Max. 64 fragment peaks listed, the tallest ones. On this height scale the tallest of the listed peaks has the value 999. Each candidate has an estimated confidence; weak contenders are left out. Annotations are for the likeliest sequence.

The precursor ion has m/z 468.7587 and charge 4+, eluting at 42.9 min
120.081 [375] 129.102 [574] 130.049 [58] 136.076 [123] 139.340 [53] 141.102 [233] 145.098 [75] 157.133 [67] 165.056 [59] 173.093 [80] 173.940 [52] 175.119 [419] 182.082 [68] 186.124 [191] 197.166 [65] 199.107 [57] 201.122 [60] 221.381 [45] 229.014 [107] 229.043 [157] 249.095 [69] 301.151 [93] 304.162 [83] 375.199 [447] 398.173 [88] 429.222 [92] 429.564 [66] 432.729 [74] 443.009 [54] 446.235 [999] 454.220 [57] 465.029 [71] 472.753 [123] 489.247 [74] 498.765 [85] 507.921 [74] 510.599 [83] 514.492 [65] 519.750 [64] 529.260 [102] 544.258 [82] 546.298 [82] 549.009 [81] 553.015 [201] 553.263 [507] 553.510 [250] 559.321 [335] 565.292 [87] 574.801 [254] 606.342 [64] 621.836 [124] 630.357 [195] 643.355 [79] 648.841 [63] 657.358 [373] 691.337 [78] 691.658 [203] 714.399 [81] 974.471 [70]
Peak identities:
| m/z | ion |
|---|---|
| 175.119 | y1 +R |
| 304.162 | y2 +E |
| 375.199 | y3 +A |
| 446.235 | y4 +A |
| 559.321 | y5 +L |
| 630.357 | y6 +A |
| 186.124 | b1 +(cam)-K |
| 301.151 | b2 +D |
| 529.260 | b4 +ID |
| 621.836 | b11^2 |
| 657.358 | b12^2 +A |
| 199.107 | b3-NH3^2 |
| 648.841 | b12-NH3^2 |
Possible identities: {"(cam)-KDIDGKKDITAALAAER": "doubtful, 30%", "KD(cam)IDGKKDITAALAAER": "doubtful, 30%", "K(cam)DIDGKKDITAALAAER": "doubtful, 20%"}
Too few site-determining ions to place the modification firmly.
Neutral mass: 1871.006 Da

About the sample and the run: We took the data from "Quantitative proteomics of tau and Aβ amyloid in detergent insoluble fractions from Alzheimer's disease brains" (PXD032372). Sample species: Homo sapiens. Recorded for this sample: material: frontal cortex; clinical group: Alzheimer's disease. Proteins were digested with Lys-N. The spectra come from Orbitrap Eclipse, and fragmentation was by HCD.